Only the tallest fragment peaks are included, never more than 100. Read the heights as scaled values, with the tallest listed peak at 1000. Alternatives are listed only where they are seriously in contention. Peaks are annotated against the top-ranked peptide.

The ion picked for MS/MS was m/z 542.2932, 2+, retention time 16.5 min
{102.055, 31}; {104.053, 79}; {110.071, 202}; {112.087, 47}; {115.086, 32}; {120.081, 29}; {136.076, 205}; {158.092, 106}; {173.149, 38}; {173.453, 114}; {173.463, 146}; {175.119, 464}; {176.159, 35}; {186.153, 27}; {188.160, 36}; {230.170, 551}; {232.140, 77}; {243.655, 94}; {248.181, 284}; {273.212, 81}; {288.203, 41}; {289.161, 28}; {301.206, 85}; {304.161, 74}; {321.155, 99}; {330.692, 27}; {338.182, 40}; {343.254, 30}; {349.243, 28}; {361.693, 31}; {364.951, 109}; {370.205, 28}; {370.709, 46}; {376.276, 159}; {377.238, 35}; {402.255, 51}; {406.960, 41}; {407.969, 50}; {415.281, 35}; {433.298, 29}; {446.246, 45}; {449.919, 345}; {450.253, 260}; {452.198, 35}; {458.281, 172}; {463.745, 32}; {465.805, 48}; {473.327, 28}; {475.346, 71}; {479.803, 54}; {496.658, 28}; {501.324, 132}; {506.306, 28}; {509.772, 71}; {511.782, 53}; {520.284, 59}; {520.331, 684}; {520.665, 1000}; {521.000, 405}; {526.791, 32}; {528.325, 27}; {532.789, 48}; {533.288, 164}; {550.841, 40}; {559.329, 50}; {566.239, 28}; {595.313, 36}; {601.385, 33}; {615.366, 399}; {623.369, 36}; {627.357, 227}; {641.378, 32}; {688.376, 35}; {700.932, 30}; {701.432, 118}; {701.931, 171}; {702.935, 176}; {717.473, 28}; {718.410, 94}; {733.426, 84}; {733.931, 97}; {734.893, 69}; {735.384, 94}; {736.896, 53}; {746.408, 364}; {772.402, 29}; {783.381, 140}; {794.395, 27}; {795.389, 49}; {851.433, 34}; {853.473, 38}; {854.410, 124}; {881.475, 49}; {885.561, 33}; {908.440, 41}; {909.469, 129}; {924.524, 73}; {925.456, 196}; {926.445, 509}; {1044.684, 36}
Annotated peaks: 104.05: imm(M); 112.09: imm(R-NH3); 136.08: imm(Y); 158.09: y1-NH3; 175.12: y1; 230.17: whole tag; 273.21: a1; 301.21: b1; 321.16: y2-NH3; 338.18: y2; 402.26: b2; 452.20: y3-NH3; 473.33: a3; 501.32: b3; 533.29: parent-H2O^2+; 566.24: y4-NH3; 615.37: b4; 718.41: a5; 746.41: b5; 783.38: y6; 881.48: a6; 909.47: b6
Peptide: (tmt)-ATVNMYR
Match probability: 0.99
Other contenders: -
Modified residues: a TMT 6/10/11-plex tag on the N-terminus | Calculated mass: 1082.5746 Da | Mass error: -2.5 ppm | Cleavages seen: 6 of 6 | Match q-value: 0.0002 | Source protein: Intraflagellar transport protein 172 homolog (IFT172, Q9UG01) | Order not shown by the fragments: none

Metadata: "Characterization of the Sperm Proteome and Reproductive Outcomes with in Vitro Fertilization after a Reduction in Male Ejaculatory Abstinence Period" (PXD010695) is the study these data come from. Source species: Homo sapiens. Sample details: material: sperm from semen; clinical group: normal. Peptides were produced with trypsin as the protease. Data were collected with HCD fragmentation on Orbitrap Fusion.